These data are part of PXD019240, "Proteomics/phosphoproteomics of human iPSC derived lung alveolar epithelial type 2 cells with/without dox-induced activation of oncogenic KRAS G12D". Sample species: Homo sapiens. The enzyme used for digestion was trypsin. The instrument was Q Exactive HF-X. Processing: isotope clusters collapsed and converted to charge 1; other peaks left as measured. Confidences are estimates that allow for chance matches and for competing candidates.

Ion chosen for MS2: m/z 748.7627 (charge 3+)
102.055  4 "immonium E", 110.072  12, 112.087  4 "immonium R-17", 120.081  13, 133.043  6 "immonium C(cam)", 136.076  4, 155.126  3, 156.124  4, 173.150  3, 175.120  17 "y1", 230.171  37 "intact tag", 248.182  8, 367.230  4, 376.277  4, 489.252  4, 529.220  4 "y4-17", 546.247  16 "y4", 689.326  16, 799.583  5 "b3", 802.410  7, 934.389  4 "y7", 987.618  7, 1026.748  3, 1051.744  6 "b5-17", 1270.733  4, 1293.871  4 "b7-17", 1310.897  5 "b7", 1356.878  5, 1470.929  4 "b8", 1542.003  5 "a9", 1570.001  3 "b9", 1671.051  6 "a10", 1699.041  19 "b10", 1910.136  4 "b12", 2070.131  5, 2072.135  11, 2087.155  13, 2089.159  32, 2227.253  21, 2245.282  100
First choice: (tmt)-K(tmt)IVLRLEC(cam)VEPNC(cam)R (confidence 0.99)
PTMs: a TMT 6/10/11-plex tag on the N-terminus, a TMT 6/10/11-plex tag on K1, carbamidomethylation on C8 and carbamidomethylation on C13 | Precursor error: +0.7 ppm | Intensity explained: 35% | Precursor neutral mass: 2243.266 Da | Order not shown by the fragments: K1-V3, L4-E7, P11-N12